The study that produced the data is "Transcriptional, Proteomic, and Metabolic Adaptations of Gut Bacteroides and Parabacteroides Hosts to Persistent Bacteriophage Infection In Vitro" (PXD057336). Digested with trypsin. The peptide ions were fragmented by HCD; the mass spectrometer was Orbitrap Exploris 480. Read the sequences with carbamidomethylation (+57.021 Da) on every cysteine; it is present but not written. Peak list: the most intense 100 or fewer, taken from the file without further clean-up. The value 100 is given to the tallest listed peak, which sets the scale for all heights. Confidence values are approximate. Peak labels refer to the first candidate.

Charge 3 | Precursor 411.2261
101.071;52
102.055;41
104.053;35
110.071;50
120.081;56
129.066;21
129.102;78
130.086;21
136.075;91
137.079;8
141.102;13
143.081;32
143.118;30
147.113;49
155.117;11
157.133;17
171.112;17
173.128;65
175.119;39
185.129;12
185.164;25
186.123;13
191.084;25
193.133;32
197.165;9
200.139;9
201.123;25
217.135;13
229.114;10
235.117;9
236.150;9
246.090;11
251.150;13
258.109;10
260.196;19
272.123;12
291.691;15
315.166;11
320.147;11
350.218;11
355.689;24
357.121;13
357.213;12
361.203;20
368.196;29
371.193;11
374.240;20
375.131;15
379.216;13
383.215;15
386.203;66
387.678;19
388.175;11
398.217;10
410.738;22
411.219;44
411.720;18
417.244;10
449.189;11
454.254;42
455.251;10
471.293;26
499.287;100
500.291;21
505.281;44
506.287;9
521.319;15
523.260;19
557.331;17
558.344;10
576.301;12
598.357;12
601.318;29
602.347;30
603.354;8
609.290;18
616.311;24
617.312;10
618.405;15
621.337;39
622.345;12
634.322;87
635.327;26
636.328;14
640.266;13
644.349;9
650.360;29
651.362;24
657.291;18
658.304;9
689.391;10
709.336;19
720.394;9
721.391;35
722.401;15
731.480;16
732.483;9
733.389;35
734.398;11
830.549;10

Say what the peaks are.
m/z 102.06: imm. E
m/z 104.05: imm. M
m/z 129.10: y1-H2O+
m/z 130.09: y1-NH3+
m/z 147.11: y1+
m/z 186.12: b2+
m/z 258.11: GEA internal
m/z 260.20: y2+
m/z 315.17: b3+
m/z 355.69: b7-NH3++
m/z 357.12: EMN-H2O internal
m/z 357.21: y3-NH3+
m/z 368.20: b4-H2O+
m/z 371.19: GEAI internal
m/z 374.24: y3+
m/z 375.13: EMN internal
m/z 386.20: b4+
m/z 471.29: a5+
m/z 499.29: b5+
m/z 500.29: b5+ isotope
m/z 505.28: y4+
m/z 506.29: y4+ isotope
m/z 598.36: b6+
m/z 616.31: y5-H2O+
m/z 617.31: y5-H2O+ isotope
m/z 634.32: y5+
m/z 635.33: y5+ isotope
m/z 636.33: y5+ 2nd isotope
m/z 733.39: y6+
m/z 734.40: y6+ isotope

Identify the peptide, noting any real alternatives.
KGEAIVEMNLK
Certainty: high, 99%
Lower-ranked matches: -

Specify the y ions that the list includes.
y1, y2, y3, y4, y5 and y6.

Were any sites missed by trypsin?
Cleavage did not occur after K1; the total is 1.